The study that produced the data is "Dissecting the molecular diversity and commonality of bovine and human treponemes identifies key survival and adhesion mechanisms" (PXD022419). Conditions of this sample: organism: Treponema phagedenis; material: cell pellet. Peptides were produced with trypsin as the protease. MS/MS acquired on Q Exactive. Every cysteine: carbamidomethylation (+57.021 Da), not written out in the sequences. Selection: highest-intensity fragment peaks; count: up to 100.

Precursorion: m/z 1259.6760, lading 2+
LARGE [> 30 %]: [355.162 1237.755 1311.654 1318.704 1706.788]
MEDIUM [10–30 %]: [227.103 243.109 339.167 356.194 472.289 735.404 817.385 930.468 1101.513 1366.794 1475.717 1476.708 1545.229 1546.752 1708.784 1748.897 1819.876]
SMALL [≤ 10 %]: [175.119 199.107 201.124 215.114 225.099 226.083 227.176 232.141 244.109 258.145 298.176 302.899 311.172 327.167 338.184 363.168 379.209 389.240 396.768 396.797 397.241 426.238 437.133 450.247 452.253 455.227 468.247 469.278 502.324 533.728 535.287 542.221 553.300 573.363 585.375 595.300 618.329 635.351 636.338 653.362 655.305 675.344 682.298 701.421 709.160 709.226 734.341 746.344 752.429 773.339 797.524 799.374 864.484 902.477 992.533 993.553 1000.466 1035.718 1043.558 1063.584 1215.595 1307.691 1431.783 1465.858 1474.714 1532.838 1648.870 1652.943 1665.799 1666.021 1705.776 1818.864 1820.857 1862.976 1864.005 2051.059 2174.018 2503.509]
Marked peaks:
389.240  y3
502.324  y4
573.363  y5
701.421  y6
864.484  y7
1063.584  y9
1318.704  y12
1431.783  y13
1532.838  y14
1748.897  y16
243.109  b2
356.194  b3
469.278  b4
258.145  y2-H2O
225.099  b2-H2O
226.083  b2-NH3
338.184  b3-H2O
339.167  b3-NH3
452.253  b4-NH3
553.300  b5-NH3
653.362  b6-H2O
752.429  b7-H2O
215.114  a2
298.176  int. LPS
327.167  int. PSAA
363.168  int. AQY
455.227  int. PSAAQ
Top hit: QNILTTVTDTLPSAAQYQAILEK
Reliability: 99%
Mods: none; Formula: C111H184N28O38; Calculated monoisotopic mass: 2517.3326 Da; Precursor error: +1.9 ppm; Measured neutral mass: 2517.337 Da; Order not shown by the fragments: Q1-N2, T5-V7, T8-D9, P12-A14, A15-Q16, L21-K23
Probably co-isolated: GWTPEQICAYPITNLCYAFGR, 2+, precursor 1259.09. Ions: y1 175.119, y2 232.141, b2 244.109, y3 379.209, y4 450.247, y6 773.339, y8 1000.466, y9 1101.513, y11 1311.654, y12 1474.714, y14 1705.776, y15 1818.864